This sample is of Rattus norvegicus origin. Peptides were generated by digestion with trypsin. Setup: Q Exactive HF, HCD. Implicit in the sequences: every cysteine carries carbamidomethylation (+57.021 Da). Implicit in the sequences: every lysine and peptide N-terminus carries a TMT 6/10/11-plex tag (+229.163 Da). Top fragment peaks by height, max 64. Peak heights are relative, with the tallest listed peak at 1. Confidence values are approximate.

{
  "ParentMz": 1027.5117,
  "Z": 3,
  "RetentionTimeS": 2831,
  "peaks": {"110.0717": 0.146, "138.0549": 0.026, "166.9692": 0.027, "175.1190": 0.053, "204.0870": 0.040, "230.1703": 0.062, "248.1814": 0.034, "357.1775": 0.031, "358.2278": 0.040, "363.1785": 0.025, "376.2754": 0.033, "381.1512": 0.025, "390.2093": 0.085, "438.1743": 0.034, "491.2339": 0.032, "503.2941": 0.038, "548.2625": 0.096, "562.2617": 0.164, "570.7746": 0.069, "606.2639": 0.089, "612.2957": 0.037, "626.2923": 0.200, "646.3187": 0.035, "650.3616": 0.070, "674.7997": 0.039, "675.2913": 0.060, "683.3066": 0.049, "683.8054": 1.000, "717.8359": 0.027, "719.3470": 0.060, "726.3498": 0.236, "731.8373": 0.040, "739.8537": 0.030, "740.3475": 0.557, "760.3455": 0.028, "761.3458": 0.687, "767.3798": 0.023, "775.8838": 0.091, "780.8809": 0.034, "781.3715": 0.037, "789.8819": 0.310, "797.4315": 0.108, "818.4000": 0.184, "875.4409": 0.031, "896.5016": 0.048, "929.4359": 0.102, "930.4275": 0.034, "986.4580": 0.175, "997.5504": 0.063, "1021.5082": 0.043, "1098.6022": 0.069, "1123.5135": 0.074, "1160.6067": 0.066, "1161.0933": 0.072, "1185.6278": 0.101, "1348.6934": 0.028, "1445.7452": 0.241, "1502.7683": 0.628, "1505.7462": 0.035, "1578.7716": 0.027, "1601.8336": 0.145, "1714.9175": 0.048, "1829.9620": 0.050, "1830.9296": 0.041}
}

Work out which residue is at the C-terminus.
R = arginine.

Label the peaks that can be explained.
y(1)+ = 175.12; y(3)+ = 390.21; y(4)+ = 503.29; y(5)+ = 650.36; y(6)+ = 797.43; y(7)+ = 896.50; y(8)+ = 997.55; y(9)+ = 1098.60; y(10)+ = 1185.63; y(11)+ = 1348.69; y(12)+ = 1445.75; y(13)+ = 1502.77; y(14)+ = 1601.83; y(15)+ = 1714.92; y(16)+ = 1829.96; b(1)+ = 358.23; b(3)+ = 646.32; b(4)+ = 761.35; b(6)+ = 929.44; b(7)+ = 986.46; b(8)+ = 1123.51; b(8)++ = 562.26; b(9)++ = 626.29; b(10)++ = 683.81; b(11)++ = 740.35; b(12)++ = 789.88; b(13)++ = 818.40; b(10)-H2O++ = 674.80; b(10)-NH3++ = 675.29; b(11)-NH3++ = 731.84; b(12)-H2O++ = 780.88; b(12)-NH3++ = 781.37; precursor-H2O+++ = 1021.51; int(QDL) = 357.18; int(PAGH) = 363.18; int(HQD) = 381.15; int(GHQD) = 438.17; int(PAGHQ) = 491.23; int(PAGHQD) = 606.26; immonium H = 110.07; cleaved tag = 230.17

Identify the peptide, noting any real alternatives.
1. QCQDPAGHQDLVGPYSTTVFFISQR | 99%

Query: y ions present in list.
y1, y3, y4, y5, y6, y7, y8, y9, y10, y11, y12, y13, y14, y15 and y16.

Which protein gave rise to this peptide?
Fibronectin type III domain containing 3a (Fndc3a, A0A8I6AXU9), residues 1143 to 1167.

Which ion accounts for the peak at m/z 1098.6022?
The peak at m/z 1098.6022 is the ion y(9)+, which here means the last 9 residues (TTVFFISQR), charge 1+.